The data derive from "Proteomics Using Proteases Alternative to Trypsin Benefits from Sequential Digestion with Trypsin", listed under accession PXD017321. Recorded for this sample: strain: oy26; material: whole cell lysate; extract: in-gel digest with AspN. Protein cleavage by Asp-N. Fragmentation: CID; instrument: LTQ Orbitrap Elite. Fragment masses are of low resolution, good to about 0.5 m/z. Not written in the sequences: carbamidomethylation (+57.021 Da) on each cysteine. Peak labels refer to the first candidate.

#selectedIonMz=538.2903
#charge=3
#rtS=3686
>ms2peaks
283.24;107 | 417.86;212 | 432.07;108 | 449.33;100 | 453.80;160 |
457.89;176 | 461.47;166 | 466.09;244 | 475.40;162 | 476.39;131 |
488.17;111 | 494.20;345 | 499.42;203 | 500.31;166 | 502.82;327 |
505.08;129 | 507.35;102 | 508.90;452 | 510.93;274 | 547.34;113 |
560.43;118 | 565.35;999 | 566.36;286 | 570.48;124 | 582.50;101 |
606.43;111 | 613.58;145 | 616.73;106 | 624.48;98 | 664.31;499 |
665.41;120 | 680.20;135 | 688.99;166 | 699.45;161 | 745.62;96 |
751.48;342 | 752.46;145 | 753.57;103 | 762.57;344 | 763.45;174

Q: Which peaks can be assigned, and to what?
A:
  494.20 y4
  565.35 y5
  283.24 y5^2
  664.31 y6
  751.48 y7
  457.89 y8^2
  570.48 b5
  699.45 b6
  432.07 b7^2
  475.40 b8^2
  560.43 b10^2
  624.48 b11^2
  688.99 b12^2
  762.57 b13^2
  508.90 b13^3
  547.34 y5-18
  566.36 y5 13C
  665.41 y6 13C
  752.46 y7 13C

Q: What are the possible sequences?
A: DKKVVEYSVAKEFA 0.99

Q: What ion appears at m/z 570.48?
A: The ion b5 gives the peak at m/z 570.48; it corresponds to the first 5 residues (DKKVV), charge 1+.

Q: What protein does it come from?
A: GTP-binding protein ypt1 (ypt1, P11620), residues 127 to 140.

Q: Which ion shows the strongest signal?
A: The ion at m/z 565.35 is y5, corresponding to the last 5 residues (AKEFA), charge 1+.